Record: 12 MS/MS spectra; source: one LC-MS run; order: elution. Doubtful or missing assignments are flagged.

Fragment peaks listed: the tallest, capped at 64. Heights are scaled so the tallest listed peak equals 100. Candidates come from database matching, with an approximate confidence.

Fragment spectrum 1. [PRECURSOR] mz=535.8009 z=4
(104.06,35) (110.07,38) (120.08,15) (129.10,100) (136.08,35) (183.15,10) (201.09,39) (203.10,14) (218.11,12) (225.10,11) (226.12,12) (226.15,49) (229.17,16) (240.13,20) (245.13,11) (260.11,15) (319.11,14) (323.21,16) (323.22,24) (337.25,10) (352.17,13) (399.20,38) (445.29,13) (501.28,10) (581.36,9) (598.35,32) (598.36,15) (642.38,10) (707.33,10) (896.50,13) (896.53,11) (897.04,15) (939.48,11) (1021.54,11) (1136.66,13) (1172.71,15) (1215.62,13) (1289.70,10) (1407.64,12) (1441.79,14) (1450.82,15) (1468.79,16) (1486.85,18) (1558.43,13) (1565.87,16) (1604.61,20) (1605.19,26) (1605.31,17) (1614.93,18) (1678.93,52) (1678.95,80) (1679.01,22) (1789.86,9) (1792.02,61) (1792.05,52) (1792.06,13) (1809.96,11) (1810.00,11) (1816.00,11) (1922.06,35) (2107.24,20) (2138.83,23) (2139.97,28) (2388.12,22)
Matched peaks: 218.11 [y2] | 226.15 [b2] | 323.21 [b3] | 1468.79 [b13] | 1565.87 [b14] | 1678.95 [b15] | 1792.02 [b16] | 896.53 [b16++] | 201.09 [y2-NH3] | 1450.82 [b13-H2O] | 1614.93 [b15-CH4SO] | 897.04 [b16++ M+1]
Peptide: KPPKPVSKM(+15.99)RMATPLLMQA
Assignment confidence: 45%
Other possibilities: KPPKPVSKMRM(+15.99)ATPLLMQA [45%]
The peaks do not settle the modification site.

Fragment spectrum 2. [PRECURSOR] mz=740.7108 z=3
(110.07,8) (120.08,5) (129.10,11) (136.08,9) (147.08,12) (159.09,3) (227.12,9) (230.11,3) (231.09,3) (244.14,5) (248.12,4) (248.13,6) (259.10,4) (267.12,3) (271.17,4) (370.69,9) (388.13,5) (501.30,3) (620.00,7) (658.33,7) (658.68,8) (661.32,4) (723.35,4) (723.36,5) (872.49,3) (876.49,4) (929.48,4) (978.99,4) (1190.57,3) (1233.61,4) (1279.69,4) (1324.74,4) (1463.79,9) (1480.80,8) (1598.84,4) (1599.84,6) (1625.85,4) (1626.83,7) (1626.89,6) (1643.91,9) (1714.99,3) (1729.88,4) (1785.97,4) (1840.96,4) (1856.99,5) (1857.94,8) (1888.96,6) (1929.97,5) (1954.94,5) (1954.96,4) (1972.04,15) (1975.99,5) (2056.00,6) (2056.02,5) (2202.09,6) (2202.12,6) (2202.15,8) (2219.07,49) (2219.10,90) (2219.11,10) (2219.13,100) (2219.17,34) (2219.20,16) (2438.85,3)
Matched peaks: 147.08 [y1] | 248.13 [y2] | 244.14 [b2] | 370.69 [b7++] | 1324.74 [b12] | 1480.80 [b14] | 1643.91 [b15] | 1857.94 [b17] | 929.48 [b17++] | 230.11 [y2-H2O] | 231.09 [y2-NH3] | 227.12 [b2-NH3] | 723.35 [b7-NH3] | 1463.79 [b14-NH3] | 1625.85 [b15-H2O] | 1626.83 [b15-NH3] | 1840.96 [b17-NH3] | 1954.96 [b18-H2O] | 2056.02 [b19-H2O] | 120.08 [imm. F] | 136.08 [imm. Y]
Peptide: SRPGRGEPRFIAVGYVDDTQ
Assignment confidence: 90%
Elemental formula: C96H150N30O31 | Precursor error: +1.0 ppm

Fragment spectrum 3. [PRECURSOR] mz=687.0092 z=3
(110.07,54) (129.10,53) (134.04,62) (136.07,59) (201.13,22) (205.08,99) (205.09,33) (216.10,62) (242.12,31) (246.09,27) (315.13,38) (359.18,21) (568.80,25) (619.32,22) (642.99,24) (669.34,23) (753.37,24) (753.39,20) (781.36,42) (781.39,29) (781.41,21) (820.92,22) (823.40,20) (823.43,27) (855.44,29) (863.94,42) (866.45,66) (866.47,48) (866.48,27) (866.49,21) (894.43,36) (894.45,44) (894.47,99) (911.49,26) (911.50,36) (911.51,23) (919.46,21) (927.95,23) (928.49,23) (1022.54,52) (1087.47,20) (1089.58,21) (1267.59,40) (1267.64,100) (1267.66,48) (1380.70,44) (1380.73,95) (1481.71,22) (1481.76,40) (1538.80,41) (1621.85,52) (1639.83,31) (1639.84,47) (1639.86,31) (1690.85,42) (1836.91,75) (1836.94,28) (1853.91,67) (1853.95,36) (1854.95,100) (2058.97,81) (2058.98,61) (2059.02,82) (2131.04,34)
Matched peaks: 134.04 [y1] | 205.08 [y2] | 781.36 [b7] | 894.47 [b8] | 1022.54 [b9] | 568.80 [b10++] | 1267.64 [b11] | 1380.73 [b12] | 1481.76 [b13] | 1538.80 [b14] | 1639.84 [b15] | 863.94 [b16++] | 1854.95 [b17] | 927.95 [b17++] | 315.13 [y3-H2O] | 1621.85 [b15-H2O] | 855.44 [b16-NH3++] | 1836.91 [b17-H2O] | 919.46 [b17-NH3++] | 753.39 [a7] | 866.47 [a8] | 2059.02 [precursor] | 216.10 [internal SQ] | 246.09 [internal NM] | 110.07 [imm. H]
Peptide: APGHRDFIKNMITGTSQAD
Assignment confidence: 99%
Elemental formula: C87H139N27O29S | Precursor error: +5.1 ppm

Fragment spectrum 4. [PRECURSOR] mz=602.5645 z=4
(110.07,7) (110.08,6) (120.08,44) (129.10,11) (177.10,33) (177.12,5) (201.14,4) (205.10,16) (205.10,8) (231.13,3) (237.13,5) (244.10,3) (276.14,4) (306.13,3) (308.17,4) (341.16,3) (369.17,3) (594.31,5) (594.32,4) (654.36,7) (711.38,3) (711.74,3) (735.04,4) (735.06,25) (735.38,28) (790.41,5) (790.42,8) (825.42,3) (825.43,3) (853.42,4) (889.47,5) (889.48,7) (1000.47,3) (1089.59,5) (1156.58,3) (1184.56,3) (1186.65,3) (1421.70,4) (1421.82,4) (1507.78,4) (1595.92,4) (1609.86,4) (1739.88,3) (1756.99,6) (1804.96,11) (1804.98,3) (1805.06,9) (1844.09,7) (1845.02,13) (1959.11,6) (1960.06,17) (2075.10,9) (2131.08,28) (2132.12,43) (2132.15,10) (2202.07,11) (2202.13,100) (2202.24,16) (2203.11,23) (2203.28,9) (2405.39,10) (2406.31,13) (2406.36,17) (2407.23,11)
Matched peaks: 341.16 [y3] | 594.31 [y5] | 1845.02 [y17] | 1960.06 [y18] | 2075.10 [y19] | 2132.12 [y20] | 711.38 [y20+++] | 2203.11 [y21] | 735.06 [y21+++] | 205.10 [b2] | 276.14 [b3] | 735.38 [b21+++] | 790.41 [y7-NH3] | 889.48 [y8-NH3] | 1089.59 [y10-NH3] | 1186.65 [y11-NH3] | 1756.99 [y16-NH3] | 177.10 [a2] | 2407.23 [precursor] | 244.10 [internal AGD] | 110.07 [imm. H] | 120.08 [imm. F]
Peptide: GFAGDDAPRAVFPSIVGRPRHQG
Assignment confidence: 90%
Elemental formula: C106H163N35O30 | Precursor error: -0.7 ppm

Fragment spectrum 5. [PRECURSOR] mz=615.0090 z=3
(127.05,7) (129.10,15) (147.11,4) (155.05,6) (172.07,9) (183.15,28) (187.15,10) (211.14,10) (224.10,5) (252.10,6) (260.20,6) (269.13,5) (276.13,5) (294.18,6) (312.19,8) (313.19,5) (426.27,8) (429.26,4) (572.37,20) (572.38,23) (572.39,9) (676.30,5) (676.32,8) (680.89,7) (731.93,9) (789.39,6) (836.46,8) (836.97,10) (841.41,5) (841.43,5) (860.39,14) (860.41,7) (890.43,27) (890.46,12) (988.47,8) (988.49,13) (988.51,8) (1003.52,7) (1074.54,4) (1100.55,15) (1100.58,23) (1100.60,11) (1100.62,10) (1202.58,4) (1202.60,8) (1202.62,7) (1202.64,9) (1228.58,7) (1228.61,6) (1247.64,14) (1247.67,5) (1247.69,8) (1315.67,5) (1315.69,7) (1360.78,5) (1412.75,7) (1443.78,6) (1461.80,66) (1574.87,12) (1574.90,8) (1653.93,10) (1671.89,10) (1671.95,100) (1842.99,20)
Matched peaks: 147.11 [y1] | 260.20 [y2] | 572.38 [y5] | 1100.60 [y9] | 1247.67 [y10] | 1360.78 [y11] | 680.89 [y11++] | 1461.80 [y12] | 1574.90 [y13] | 1671.95 [y14] | 836.46 [y14++] | 172.07 [b2] | 269.13 [b3] | 129.10 [y1-H2O] | 1443.78 [y12-H2O] | 1653.93 [y14-H2O] | 155.05 [b2-NH3] | 252.10 [b3-NH3] | 1842.99 [precursor] | 294.18 [internal PIT-H2O] | 312.19 [internal PIT] | 313.19 [internal PSK] | 426.27 [internal PSKI] | 836.97 [y14++ M+1]
Peptide: GNPITIFQERDPSKIK
Assignment confidence: 99%
Elemental formula: C82H135N23O25 | Precursor error: +2.8 ppm

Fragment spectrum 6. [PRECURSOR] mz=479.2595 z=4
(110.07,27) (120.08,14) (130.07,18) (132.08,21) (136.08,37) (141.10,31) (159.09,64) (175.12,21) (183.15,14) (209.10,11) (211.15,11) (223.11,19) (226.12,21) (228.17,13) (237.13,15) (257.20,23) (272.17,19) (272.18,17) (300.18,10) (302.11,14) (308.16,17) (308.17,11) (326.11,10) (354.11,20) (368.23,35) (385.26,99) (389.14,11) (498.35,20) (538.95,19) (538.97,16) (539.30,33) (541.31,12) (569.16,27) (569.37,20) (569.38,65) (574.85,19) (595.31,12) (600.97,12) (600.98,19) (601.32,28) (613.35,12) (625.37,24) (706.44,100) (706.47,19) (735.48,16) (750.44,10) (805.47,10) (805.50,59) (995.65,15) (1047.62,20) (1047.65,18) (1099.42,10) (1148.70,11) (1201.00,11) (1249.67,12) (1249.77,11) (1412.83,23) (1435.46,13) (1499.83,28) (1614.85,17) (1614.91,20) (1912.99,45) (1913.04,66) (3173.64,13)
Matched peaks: 175.12 [y1] | 385.26 [y3] | 498.35 [y4] | 569.38 [y5] | 706.44 [y6] | 805.50 [y7] | 1047.65 [y9] | 1148.70 [y10] | 574.85 [y10++] | 1249.77 [y11] | 625.37 [y11++] | 1412.83 [y12] | 1499.83 [y13] | 750.44 [y13++] | 1614.85 [y14] | 538.95 [y14+++] | 600.98 [y15+++] | 300.18 [b2] | 368.23 [y3-NH3] | 272.18 [a2] | 183.15 [internal IP-CO] | 209.10 [internal HA] | 211.15 [internal IP] | 228.17 [internal KV] | 237.13 [internal VH] | 302.11 [internal WD] | 308.17 [internal VHA] | 389.14 [internal WDS] | 110.07 [imm. H] | 136.08 [imm. Y] | 159.09 [imm. W] | 539.30 [y14+++ M+1] | 601.32 [y15+++ M+1]
Peptide: IWDSYTTNKVHAIPLR
Assignment confidence: 99%
Elemental formula: C88H136N24O24 | Precursor error: -3.7 ppm

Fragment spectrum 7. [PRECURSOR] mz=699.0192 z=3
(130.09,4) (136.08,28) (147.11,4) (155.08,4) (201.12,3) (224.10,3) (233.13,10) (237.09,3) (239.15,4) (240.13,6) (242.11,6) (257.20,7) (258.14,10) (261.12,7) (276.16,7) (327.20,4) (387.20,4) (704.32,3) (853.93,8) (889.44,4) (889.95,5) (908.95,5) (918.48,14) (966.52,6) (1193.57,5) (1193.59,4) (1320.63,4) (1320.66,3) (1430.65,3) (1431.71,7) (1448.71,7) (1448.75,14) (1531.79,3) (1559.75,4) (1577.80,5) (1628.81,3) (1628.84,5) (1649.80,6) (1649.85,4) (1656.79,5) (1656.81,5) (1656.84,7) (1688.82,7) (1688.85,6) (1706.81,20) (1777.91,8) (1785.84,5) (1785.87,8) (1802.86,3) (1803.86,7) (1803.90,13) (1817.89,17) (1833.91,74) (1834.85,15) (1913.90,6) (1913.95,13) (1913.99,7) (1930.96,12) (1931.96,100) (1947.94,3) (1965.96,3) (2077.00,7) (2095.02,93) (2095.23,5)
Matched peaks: 147.11 [y1] | 276.16 [y2] | 704.32 [y6] | 1193.57 [y9] | 1448.75 [y11] | 1577.80 [y12] | 1777.91 [y14] | 889.44 [y14++] | 1834.85 [y15] | 1931.96 [y16] | 966.52 [y16++] | 261.12 [b2] | 130.09 [y1-NH3] | 258.14 [y2-H2O] | 387.20 [y3-H2O] | 1431.71 [y11-NH3] | 1559.75 [y12-H2O] | 1817.89 [y15-NH3] | 908.95 [y15-H2O++] | 1913.95 [y16-H2O] | 1802.86 [b15-NH3] | 1930.96 [b16-H2O] | 233.13 [a2] | 2095.02 [precursor] | 155.08 [internal PG] | 201.12 [internal SI] | 224.10 [internal PGS-H2O] | 242.11 [internal PGS] | 136.08 [imm. Y] | 889.95 [y14++ M+1] | 1803.86 [b15-NH3 M+1]
Peptide: YPGSIEVRWFRNGQEEK
Assignment confidence: 99%
Elemental formula: C94H139N27O28 | Precursor error: +3.6 ppm

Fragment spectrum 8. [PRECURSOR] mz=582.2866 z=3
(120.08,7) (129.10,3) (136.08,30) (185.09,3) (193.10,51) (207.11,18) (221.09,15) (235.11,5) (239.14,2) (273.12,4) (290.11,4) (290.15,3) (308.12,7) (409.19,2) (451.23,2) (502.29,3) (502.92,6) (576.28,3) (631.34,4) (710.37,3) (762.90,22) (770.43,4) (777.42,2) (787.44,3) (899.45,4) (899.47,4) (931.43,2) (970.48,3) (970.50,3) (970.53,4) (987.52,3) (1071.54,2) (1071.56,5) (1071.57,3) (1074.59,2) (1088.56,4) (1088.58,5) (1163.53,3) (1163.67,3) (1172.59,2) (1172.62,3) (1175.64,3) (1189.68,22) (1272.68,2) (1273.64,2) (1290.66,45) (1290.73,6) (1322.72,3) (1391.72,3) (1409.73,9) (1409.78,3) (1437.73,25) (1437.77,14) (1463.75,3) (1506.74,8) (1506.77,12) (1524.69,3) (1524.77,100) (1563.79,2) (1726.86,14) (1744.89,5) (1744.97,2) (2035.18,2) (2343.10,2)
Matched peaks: 290.15 [y2] | 502.29 [y4] | 631.34 [y5] | 787.44 [y6] | 987.52 [y8] | 1088.56 [y9] | 1290.66 [y11] | 1437.73 [y12] | 1524.77 [y13] | 221.09 [b2] | 308.12 [b3] | 273.12 [y2-NH3] | 770.43 [y6-NH3] | 899.45 [y7-NH3] | 970.50 [y8-NH3] | 1071.54 [y9-NH3] | 1172.59 [y10-NH3] | 1272.68 [y11-H2O] | 1273.64 [y11-NH3] | 710.37 [y12-H2O++] | 1506.74 [y13-H2O] | 290.11 [b3-H2O] | 193.10 [a2] | 576.28 [precursor-H2O+++] | 207.11 [internal SF-CO] | 235.11 [internal SF] | 451.23 [internal FTTT] | 120.08 [imm. F] | 136.08 [imm. Y]
Peptide: GYSFTTTAEREIVRD
Assignment confidence: 99%
Elemental formula: C75H117N21O27 | Precursor error: -2.8 ppm

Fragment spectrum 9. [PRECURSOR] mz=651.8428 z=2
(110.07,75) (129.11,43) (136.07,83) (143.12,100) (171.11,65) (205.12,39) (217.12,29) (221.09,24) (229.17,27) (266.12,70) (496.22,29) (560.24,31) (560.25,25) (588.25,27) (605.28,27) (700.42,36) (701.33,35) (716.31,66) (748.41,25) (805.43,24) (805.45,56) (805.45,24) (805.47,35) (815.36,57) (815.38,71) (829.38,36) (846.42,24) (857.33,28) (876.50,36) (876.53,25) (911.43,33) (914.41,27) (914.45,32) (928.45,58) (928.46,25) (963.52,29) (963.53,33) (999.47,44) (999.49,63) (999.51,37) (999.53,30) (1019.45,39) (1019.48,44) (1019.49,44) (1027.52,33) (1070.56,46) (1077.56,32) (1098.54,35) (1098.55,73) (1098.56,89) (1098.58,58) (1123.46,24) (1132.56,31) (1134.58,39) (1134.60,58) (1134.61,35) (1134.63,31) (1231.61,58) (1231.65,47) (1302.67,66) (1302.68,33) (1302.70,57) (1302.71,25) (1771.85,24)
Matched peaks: 805.45 [y7] | 876.50 [y8] | 963.53 [y9] | 1077.56 [y10] | 1134.58 [y11] | 1231.65 [y12] | 999.53 [b11] | 1302.68 [precursor]
Peptide: APGNSAGAFLIRE
Assignment confidence: 90%
Elemental formula: C57H91N17O18 | Precursor error: -1.3 ppm

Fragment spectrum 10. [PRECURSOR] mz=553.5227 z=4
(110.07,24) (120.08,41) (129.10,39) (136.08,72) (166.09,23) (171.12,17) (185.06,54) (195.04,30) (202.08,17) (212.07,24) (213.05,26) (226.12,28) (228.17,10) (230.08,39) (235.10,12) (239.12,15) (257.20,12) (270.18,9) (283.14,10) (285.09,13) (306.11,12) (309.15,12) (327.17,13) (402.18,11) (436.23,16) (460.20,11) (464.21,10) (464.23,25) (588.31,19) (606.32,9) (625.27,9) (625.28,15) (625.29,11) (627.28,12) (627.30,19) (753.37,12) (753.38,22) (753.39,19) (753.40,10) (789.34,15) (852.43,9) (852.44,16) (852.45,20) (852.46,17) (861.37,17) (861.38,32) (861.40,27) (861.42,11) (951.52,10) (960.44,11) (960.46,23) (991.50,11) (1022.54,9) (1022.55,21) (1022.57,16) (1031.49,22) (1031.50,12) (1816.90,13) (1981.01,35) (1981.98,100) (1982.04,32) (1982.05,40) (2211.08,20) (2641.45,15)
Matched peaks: 166.09 [y1] | 625.28 [y5] | 753.38 [y6] | 852.44 [y7] | 951.52 [y8] | 1022.55 [y9] | 1981.98 [y17] | 991.50 [y17++] | 230.08 [b2] | 212.07 [b2-H2O] | 213.05 [b2-NH3] | 202.08 [a2] | 2211.08 [precursor] | 270.18 [internal VAV] | 402.18 [internal THY] | 460.20 [internal KDTD] | 464.23 [internal PQTH] | 627.28 [internal PQTHY] | 110.07 [imm. H] | 120.08 [imm. F] | 136.08 [imm. Y]
Peptide: DNPQTHYYAVAVVKKDTDF
Assignment confidence: 90%
Elemental formula: C100H147N25O32 | Precursor error: -1.2 ppm

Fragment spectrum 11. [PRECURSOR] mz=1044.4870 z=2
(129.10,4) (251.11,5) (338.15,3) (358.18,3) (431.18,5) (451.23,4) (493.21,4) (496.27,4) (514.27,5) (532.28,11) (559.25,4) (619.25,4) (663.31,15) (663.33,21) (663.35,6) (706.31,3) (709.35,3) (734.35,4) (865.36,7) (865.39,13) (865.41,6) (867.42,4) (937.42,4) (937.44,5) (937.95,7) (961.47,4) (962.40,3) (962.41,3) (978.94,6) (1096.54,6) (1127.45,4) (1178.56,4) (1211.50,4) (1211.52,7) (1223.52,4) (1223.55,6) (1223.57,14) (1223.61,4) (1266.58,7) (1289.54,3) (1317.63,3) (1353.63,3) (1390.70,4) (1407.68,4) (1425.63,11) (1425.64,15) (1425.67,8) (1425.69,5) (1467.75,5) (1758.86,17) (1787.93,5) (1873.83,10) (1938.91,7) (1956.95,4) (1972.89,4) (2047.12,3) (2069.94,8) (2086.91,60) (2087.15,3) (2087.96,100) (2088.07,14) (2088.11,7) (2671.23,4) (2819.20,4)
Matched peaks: 663.33 [y6] | 865.39 [y8] | 1127.45 [y10] | 1758.86 [y15] | 1873.83 [y16] | 937.42 [y16++] | 431.18 [b4] | 559.25 [b5] | 706.31 [b6] | 961.47 [b8] | 1223.57 [b10] | 1425.63 [b12] | 1938.91 [b17] | 962.40 [y9-H2O] | 1266.58 [y11-NH3] | 1407.68 [b12-H2O] | 2087.96 [precursor] | 358.18 [internal AASQ]
Peptide: VDDTQFVRFDSDAASQRM
Assignment confidence: 99%
Elemental formula: C87H134N26O32S | Precursor error: +10.4 ppm

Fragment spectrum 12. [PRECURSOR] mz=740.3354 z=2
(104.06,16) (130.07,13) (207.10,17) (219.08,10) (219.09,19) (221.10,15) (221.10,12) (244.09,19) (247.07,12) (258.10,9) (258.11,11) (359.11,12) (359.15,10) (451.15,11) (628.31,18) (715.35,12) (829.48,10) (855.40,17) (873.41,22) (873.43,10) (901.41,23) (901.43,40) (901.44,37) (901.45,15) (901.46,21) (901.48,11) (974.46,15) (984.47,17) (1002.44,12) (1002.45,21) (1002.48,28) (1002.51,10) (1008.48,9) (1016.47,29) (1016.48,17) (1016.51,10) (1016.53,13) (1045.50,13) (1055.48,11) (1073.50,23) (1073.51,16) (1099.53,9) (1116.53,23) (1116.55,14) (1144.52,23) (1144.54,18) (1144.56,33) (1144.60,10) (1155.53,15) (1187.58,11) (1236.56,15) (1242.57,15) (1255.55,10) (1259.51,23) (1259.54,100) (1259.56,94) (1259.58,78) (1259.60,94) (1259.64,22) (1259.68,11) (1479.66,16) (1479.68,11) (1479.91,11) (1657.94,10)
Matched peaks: 221.10 [y2] | 1008.48 [y9] | 1236.56 [y11] | 244.09 [b2] | 359.11 [b3] | 628.31 [b5] | 715.35 [b6] | 901.43 [b7] | 1002.45 [b8] | 1073.50 [b9] | 1144.54 [b10] | 1259.56 [b11] | 984.47 [b8-H2O] | 1055.48 [b9-H2O] | 1242.57 [b11-NH3] | 873.41 [a7] | 974.46 [a8] | 1045.50 [a9] | 1116.55 [a10] | 1479.66 [precursor] | 258.11 [internal AAD] | 359.15 [internal TAAD]
Peptide: NEDLRSWTAADMA
Assignment confidence: 99%
Elemental formula: C61H94N18O23S | Precursor error: +6.9 ppm

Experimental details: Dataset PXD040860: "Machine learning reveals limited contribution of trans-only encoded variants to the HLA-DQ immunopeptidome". This sample is of Homo sapiens origin. Sample details: run type: fraction series; strain: IHW09100; material: HLA-homozygous B lymphoblastoid cells; medium: RPMI with 15% fetal bovine serum and sodium pyruvate; extract: HLA-DQ-bound peptides (SPVL3 antibody affinity eluate); fraction: RP-HPLC fraction 21. Protease: none. Spectra were acquired on TripleTOF 5600.